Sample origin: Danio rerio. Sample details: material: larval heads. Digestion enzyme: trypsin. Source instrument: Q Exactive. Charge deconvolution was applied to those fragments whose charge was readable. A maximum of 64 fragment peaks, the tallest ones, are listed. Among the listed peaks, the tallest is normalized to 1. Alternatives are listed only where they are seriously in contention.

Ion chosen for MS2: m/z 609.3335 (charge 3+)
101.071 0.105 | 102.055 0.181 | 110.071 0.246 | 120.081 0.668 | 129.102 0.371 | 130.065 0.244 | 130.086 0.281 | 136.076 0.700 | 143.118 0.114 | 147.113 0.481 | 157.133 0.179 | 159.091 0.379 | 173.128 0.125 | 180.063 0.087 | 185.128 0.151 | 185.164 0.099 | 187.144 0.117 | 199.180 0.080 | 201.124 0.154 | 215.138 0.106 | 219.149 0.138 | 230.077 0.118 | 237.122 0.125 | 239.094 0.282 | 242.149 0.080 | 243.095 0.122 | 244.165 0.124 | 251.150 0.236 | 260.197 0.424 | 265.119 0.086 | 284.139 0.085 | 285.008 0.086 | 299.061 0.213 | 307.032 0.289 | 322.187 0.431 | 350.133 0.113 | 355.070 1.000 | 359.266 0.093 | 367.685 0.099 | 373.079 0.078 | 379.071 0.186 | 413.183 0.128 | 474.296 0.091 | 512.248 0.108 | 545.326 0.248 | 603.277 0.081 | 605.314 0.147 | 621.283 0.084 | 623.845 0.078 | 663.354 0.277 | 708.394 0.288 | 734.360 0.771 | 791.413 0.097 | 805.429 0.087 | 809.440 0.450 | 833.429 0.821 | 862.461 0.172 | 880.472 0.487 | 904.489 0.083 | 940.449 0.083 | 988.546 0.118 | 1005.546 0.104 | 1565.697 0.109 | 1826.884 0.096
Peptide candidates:
* IHAPWEVLATYADVLK 0.99
Modified residues: none; Molecular formula: C87H132N20O23; Calculated mass: 1824.9774 Da; Matched intensity: 59%; Bond coverage: 13 of 15; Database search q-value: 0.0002; Protein match: Anoctamin (ano5b, A0A8M2BGR8); Observed mass: 1824.979 Da
Labelled peaks: [(102.06, "immonium E"), (110.07, "immonium H"), (129.10, "y1-H2O"), (130.09, "y1-NH3"), (136.08, "immonium Y"), (147.11, "y1"), (157.13, "int LA-CO"), (159.09, "immonium W"), (185.13, "int LA"), (237.12, "int TY-CO"), (251.15, "b2"), (260.20, "y2"), (265.12, "int TY"), (284.14, "int PW"), (322.19, "b3"), (350.13, "int YAD"), (359.27, "y3"), (367.69, "b6 2+"), (413.18, "int PWE"), (474.30, "y4"), (512.25, "int PWEV"), (545.33, "y5"), (605.31, "b5"), (708.39, "y6"), (734.36, "b6"), (805.43, "a7"), (809.44, "y7"), (833.43, "b7"), (862.46, "y8-H2O"), (880.47, "y8")]